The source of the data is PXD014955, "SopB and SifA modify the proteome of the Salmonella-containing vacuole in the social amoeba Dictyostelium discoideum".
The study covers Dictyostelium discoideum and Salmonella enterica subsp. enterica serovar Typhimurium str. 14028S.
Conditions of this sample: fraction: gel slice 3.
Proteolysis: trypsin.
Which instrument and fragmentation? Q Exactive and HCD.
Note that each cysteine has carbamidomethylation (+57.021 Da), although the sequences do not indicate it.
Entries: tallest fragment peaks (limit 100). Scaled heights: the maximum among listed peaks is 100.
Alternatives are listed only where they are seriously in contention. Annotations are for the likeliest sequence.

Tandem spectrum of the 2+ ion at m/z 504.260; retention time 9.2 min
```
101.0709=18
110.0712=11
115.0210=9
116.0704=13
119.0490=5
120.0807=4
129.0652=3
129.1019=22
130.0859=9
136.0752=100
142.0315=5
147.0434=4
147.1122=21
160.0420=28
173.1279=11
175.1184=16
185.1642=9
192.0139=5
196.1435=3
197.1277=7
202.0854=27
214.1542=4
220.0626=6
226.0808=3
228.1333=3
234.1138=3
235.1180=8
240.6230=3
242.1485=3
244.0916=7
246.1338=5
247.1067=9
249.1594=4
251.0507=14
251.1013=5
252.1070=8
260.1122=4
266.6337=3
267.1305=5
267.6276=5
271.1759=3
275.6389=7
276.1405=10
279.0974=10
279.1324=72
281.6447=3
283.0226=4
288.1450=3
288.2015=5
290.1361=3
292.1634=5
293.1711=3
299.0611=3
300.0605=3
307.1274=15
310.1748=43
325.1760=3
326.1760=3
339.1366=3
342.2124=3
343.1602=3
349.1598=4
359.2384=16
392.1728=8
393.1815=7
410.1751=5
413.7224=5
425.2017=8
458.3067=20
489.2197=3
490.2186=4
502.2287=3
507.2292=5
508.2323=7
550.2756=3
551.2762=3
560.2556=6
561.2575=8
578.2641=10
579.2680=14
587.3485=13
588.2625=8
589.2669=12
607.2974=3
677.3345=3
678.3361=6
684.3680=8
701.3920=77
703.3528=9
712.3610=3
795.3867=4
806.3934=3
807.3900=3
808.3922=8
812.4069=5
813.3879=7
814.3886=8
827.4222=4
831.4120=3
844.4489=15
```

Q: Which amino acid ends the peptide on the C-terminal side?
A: R (arginine).

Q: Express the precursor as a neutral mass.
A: A neutral mass of 1006.505 Da follows from (m/z − 1.00728) × 2.

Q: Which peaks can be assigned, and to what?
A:
136.0752  imm Y
175.1184  y1
271.1759  y2-NH3
279.1324  a2
288.2015  y2
307.1274  b2
342.2124  y3-NH3
343.1602  int. NEV
359.2384  y3
413.7224  y7-H2O²⁺
458.3067  y4
587.3485  y5
684.3680  y6-NH3
701.3920  y6
827.4222  y7-NH3
844.4489  y7

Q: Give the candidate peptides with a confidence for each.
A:
1) YE(+14.02)NEVALR | 90%

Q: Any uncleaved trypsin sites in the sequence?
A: There are none.

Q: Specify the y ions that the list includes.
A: y1, y2, y3, y4, y5, y6 and y7.

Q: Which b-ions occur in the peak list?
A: b2.

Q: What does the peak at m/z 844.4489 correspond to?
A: Peak m/z 844.4489 -> y7: the last 7 residues (ENEVALR), charge 1+.